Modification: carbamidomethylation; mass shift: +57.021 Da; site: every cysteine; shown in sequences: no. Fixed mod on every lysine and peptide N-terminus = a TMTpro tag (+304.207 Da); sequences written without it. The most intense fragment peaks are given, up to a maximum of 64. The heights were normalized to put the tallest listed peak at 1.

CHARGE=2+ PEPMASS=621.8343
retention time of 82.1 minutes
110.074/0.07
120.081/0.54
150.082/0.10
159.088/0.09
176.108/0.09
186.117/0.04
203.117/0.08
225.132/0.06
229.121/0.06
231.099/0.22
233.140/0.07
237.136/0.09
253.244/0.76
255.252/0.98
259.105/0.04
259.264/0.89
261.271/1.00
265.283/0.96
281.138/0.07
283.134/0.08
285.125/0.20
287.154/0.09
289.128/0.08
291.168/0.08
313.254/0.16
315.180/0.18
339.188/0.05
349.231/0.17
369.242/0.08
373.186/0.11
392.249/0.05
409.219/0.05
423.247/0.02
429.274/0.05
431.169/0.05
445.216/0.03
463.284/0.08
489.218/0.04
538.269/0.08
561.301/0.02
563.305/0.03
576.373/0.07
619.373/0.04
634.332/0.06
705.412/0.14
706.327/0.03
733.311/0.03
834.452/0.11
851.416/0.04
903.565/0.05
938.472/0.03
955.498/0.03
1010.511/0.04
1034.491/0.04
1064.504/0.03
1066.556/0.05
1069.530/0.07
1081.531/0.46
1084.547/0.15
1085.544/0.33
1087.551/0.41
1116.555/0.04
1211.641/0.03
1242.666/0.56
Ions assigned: 409.219 y3 +FSR | 538.269 y4 +E | 851.416 y7 +ALE | 392.249 b1 +S | 463.284 b2 +A | 576.373 b3 +L | 705.412 b4 +E | 834.452 b5 +E | 1242.666 parent | 120.081 immonium F
Leading candidate: SALEEFSR
Probability: 90%
Other candidates: none
Mods: only the fixed ones
Chemical formula: C48[13C]7H88N12[15N]2O18
Monoisotopic mass: 1241.6577 Da
Precursor error: -2.9 ppm
Residues the ladder does not order: F6-R8

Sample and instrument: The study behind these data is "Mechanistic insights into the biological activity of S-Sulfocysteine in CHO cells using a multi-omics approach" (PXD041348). Species sampled: Cricetulus griseus. The sample: run type: fraction series; strain: CHO-K1 GS; material: cells; extract: tryptic peptides, high pH reversed-phase fraction; fraction: fraction 2. The peptides come from proteins digested with trypsin. The instrument was timsTOF Pro.